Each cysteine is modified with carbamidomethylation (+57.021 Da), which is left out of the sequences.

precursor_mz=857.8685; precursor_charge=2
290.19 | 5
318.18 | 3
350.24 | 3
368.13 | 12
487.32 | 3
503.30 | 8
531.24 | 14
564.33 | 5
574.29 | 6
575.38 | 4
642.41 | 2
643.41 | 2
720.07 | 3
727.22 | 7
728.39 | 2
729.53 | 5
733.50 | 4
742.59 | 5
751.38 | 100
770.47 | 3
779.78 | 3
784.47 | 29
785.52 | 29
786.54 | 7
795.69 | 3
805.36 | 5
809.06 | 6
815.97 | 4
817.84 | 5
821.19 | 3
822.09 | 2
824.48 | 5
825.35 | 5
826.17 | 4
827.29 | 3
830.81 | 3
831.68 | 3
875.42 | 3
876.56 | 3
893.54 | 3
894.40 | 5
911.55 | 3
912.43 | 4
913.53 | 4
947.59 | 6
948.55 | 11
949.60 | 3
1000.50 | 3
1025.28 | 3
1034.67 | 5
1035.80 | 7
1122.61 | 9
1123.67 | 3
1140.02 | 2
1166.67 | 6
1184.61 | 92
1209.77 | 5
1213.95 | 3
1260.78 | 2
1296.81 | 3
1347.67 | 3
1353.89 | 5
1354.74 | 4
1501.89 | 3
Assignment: [+27.9949]-GQPGYPSSADYSQSSR, 0.40
Neutral mass: 1713.722 Da
Fragment ions: {"564.33": "y5", "913.53": "y8", "1000.50": "y9", "1184.61": "y11", "1347.67": "y12", "751.38": "y14++", "368.13": "b4", "531.24": "b5", "350.24": "b4-H2O", "784.47": "b8-H2O", "503.30": "a5"}

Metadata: The study covers Mus musculus and Rattus norvegicus. Experimental condition: material: brain membrane fraction; treatment: affinity purification with anti-RTN4R; method: Orbitrap Elite, CID top10. The protease used was trypsin. Fragment masses are of low resolution, good to about 0.5 m/z.